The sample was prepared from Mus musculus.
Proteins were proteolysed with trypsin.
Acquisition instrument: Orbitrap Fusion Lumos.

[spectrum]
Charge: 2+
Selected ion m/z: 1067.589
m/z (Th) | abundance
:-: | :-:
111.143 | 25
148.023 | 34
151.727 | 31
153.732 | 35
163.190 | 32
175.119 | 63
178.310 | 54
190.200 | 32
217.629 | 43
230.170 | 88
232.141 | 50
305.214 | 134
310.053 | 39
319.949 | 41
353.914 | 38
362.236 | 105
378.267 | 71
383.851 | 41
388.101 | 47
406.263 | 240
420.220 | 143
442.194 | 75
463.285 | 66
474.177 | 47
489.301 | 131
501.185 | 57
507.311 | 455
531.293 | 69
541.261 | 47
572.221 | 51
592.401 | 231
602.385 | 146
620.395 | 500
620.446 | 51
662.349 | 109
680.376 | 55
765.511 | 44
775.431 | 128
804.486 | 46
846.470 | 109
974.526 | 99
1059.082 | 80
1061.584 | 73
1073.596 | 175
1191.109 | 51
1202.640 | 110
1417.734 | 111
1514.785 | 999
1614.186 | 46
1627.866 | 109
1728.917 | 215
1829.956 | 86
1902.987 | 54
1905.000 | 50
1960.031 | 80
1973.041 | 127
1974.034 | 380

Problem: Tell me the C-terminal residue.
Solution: R, that is, arginine.

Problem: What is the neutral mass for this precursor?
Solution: 2133.163 Da, i.e. (m/z − 1.00728) × 2.

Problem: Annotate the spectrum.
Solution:
- 175.119: y1
- 232.141: y2
- 420.220: y4
- 662.349: y6
- 775.431: y7
- 846.470: y8
- 974.526: y9
- 1073.596: y10
- 1202.640: y11
- 1417.734: y13
- 1514.785: y14
- 1627.866: y15
- 1728.917: y16
- 406.263: b1
- 507.311: b2
- 620.395: b3
- 804.486: b5
- 1061.584: b7
- 489.301: b2-H2O
- 602.385: b3-H2O
- 378.267: a1
- 592.401: a3
- 1059.082: precursor-NH3++
- 442.194: PSQE internal
- 541.261: PSQEV internal
- 305.214: intact tag

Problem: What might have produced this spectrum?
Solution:
  [+304.2071]-TTLPSQEVQALLESTGR [confident, 99%]

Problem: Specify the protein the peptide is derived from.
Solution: Copper chaperone for superoxide dismutase (Ccs, Q9WU84), residues 55 to 71.

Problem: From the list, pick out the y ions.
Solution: y1, y2, y4, y6, y7, y8, y9, y10, y11, y13, y14, y15 and y16.